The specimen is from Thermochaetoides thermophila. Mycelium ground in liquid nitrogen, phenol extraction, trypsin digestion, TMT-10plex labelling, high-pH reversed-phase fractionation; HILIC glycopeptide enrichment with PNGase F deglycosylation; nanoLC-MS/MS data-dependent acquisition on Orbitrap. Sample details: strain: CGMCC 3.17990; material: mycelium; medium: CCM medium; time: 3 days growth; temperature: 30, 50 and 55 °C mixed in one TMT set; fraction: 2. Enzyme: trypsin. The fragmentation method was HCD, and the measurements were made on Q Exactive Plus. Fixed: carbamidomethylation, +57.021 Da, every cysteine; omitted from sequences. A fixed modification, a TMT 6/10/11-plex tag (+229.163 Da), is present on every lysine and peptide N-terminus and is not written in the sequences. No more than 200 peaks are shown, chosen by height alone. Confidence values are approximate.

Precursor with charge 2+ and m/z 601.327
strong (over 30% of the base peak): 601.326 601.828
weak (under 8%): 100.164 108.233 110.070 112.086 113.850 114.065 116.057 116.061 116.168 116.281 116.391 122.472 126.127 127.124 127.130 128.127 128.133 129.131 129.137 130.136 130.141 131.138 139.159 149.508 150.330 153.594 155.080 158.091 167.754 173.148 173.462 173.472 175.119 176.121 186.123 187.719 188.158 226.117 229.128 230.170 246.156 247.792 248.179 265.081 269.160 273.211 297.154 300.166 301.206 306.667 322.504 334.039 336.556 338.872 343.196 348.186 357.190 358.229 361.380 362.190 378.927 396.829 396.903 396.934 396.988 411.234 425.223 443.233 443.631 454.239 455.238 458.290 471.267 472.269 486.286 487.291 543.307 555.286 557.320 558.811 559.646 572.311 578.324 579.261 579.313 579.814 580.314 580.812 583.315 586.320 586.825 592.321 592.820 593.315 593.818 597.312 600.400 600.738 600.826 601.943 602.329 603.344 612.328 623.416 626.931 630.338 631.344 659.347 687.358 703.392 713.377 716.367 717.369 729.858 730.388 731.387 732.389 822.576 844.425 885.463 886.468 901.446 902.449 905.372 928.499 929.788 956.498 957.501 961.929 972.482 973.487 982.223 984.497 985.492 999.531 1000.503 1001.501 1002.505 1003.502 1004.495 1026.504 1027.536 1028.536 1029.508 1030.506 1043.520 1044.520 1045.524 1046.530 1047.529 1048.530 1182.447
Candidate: AGQGSTPGAAR
Chance of being right: 0.99
Chemical formula: C46[13C]4H85N16[15N]O17 | Calculated mass: 1200.6414 Da | Share of listed intensity explained: 79% | Organism: Chaetomium thermophilum
Ions assigned:
mz,ion
112.086,R-17 immonium
126.127,reporter
127.124,reporter
127.130,reporter
128.127,reporter
128.133,reporter
129.131,reporter
129.137,reporter
130.136,reporter
130.141,reporter
131.138,reporter
155.080,int(PG)
158.091,y1-17
175.119,y1
176.121,y1 iso1
226.117,int(PGA)
229.128,y2-17
230.170,tag ion
246.156,y2
273.211,a1
297.154,int(PGAA)
300.166,y3-17
301.206,b1
357.190,y4-17
358.229,b2
454.239,y5-17
455.238,y5-17 iso1
458.290,a3
471.267,y5
472.269,y5 iso1
486.286,b3
487.291,b3 iso1
543.307,b4
555.286,y6-17
572.311,y6
592.321,precursor-18^2
592.820,precursor-18^2 iso1
601.326,precursor^2
601.828,precursor^2 iso1
602.329,precursor^2 iso2
612.328,b5-18
630.338,b5
631.344,b5 iso1
659.347,y7
703.392,a6
713.377,b6-18
716.367,y8
717.369,y8 iso1
731.387,b6
732.389,b6 iso1
844.425,y9
885.463,b8
886.468,b8 iso1
901.446,y10
902.449,y10 iso1
928.499,a9
956.498,b9
957.501,b9 iso1
1027.536,b10
1028.536,b10 iso1